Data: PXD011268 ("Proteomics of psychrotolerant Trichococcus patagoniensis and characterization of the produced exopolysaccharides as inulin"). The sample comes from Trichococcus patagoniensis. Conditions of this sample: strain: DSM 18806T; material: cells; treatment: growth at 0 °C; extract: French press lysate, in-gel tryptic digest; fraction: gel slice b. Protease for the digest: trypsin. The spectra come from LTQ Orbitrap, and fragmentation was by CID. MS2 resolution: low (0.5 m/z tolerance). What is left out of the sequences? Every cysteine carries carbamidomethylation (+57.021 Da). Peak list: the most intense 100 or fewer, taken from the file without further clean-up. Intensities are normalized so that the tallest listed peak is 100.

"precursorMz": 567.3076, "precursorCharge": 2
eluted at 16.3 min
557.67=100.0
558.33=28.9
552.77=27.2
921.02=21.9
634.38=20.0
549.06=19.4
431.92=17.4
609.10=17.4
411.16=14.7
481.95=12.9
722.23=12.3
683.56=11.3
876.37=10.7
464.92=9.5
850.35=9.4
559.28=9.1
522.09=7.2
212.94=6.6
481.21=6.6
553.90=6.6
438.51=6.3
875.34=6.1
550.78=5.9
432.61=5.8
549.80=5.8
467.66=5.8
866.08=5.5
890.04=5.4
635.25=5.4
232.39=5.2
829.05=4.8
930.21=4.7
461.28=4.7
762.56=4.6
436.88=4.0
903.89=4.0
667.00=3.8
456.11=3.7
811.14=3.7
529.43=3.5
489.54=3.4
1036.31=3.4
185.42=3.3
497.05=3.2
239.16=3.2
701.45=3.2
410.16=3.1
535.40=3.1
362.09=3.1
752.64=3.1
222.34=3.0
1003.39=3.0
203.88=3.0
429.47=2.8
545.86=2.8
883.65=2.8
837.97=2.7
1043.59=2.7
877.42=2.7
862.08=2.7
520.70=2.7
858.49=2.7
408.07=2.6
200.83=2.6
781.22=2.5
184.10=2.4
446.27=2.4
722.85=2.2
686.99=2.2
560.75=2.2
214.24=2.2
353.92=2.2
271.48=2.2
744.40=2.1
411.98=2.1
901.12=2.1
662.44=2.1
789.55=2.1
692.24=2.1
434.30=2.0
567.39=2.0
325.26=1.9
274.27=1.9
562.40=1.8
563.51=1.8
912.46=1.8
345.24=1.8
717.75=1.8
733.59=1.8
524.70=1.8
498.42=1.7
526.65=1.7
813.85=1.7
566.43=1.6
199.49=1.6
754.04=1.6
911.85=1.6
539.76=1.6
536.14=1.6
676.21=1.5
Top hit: IVAQLSCGTGK
Match probability: 0.99
Modified residues: only the fixed ones
Monoisotopic mass: 1132.5910 Da
Precursor error: +8.5 ppm
Share of listed intensity explained: 19%
Bonds covered: 7 of 10
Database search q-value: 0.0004
Protein match: 2,4-dienoyl-CoA reductase-like NADH-dependent reductase (Old Yellow Enzyme family) (C8U37_11831, A0A2T5IEG9)
Location: 99-109
Measured neutral mass: 1132.601 Da
Explained peaks: {"558.33": "p-H2O++", "921.02": "y(9)", "609.10": "y(6)", "722.23": "y(7)", "850.35": "y(8)", "522.09": "y(5)", "212.94": "b(2)", "930.21": "b(9)", "362.09": "y(4)", "1003.39": "y(10)-NH3", "203.88": "y(2)"}